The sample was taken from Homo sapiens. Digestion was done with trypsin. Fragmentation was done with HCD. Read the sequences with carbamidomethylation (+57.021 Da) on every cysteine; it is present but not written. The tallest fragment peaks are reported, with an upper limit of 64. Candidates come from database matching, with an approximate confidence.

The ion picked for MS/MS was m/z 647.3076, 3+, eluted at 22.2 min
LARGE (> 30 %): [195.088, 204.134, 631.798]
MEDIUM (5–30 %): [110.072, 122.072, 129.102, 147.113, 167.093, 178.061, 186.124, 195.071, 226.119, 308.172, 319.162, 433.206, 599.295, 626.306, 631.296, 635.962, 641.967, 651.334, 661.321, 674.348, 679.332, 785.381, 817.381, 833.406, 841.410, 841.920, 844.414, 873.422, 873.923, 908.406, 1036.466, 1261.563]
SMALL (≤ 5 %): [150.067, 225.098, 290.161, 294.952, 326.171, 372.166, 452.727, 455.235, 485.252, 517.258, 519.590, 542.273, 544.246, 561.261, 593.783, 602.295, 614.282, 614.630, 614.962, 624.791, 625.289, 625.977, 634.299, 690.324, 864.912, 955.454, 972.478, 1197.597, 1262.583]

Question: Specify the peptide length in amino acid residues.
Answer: 17 residues in total.

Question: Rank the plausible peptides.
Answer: GHLFSHPQQSM[+15.9949]LQNDGK
Estimated probability: 0.99
Alternatives: n/a

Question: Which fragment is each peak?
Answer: 110.072 [imm. H], 129.102 [y1-H2O], 147.113 [y1], 167.093 [a2], 186.124 [y2-H2O], 195.088 [b2], 204.134 [y2], 225.098 [SH internal], 226.119 [PQ internal], 290.161 [b3-H2O], 308.172 [b3], 319.162 [y3], 372.166 [FSH internal], 433.206 [y4], 452.727 [b8(2+)], 455.235 [b4], 485.252 [HLFS internal], 542.273 [b5], 561.261 [y5], 599.295 [y11-CH4SO(2+)], 624.791 [b11-H2O(2+)], 625.289 [b11-H2O(2+)+i], 625.977 [prec-CH4SO(3+)], 631.296 [y11(2+)], 631.798 [y11(2+)+i], 651.334 [a6], 661.321 [b6-H2O], 674.348 [y6], 679.332 [b6], 690.324 [b12(2+)], 844.414 [y8-CH4SO], 864.912 [y15-NH3(2+)], 873.422 [y15(2+)], 873.923 [y15(2+)+i], 908.406 [y8], 972.478 [y9-CH4SO], 1036.466 [y9]

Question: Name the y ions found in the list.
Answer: y1, y2, y3, y4, y5, y6, y8, y9, y11 and y15.